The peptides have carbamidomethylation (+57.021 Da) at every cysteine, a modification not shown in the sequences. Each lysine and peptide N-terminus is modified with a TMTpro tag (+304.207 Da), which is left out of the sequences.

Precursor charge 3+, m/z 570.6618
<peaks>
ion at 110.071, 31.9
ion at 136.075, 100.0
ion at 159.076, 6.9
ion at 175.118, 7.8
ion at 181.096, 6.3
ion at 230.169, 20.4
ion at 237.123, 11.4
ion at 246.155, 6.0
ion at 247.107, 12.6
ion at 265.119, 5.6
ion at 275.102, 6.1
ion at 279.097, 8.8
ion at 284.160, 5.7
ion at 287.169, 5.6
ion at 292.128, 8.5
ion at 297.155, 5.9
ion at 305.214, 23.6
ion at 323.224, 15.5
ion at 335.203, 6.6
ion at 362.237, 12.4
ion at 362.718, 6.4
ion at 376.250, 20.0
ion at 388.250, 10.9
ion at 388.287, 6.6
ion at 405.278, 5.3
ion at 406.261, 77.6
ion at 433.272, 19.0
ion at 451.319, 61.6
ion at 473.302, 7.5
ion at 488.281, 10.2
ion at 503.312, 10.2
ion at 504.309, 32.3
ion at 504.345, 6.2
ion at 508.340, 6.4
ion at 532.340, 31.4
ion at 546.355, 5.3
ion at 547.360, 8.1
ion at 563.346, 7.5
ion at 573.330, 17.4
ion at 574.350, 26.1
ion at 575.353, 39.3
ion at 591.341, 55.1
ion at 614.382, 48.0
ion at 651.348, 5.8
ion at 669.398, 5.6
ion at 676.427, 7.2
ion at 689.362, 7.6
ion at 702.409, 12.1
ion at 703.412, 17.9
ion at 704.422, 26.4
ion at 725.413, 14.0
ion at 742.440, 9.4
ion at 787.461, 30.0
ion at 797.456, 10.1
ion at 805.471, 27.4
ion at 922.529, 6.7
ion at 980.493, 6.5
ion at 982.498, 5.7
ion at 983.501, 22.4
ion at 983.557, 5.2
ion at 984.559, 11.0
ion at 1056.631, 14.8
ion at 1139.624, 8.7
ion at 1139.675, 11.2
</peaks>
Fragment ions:
m/z 136.075: imm. Y
m/z 237.123: int. TY-CO
m/z 247.107: int. TY-H2O
m/z 265.119: int. TY
m/z 292.128: int. YQ
m/z 305.214: intact tag
m/z 376.250: b1
m/z 451.319: y1
m/z 504.309: b2
m/z 563.346: a3
m/z 573.330: b3-H2O
m/z 591.341: b3
m/z 614.382: y2
m/z 676.427: a4
m/z 704.422: b4
m/z 725.413: y3-NH3
m/z 742.440: y3
m/z 787.461: b5-H2O
m/z 805.471: b5
Best match: AQSLTYQYK [99%]
Modifications: only the fixed ones | Formula: C66[13C]14H126N14[15N]4O22 | Calculated monoisotopic mass: 1708.9645 Da | Matched intensity: 47% | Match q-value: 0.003 | Source protein: Elongator complex protein 6 (Elp6, Q8BK75)

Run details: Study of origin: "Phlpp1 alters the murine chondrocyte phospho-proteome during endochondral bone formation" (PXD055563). Taxon: Mus musculus. Experimental condition: material: chondrocytes; extract: total protein (unenriched); fraction: 12. Digestion protease: trypsin. Spectra from Orbitrap Fusion Lumos.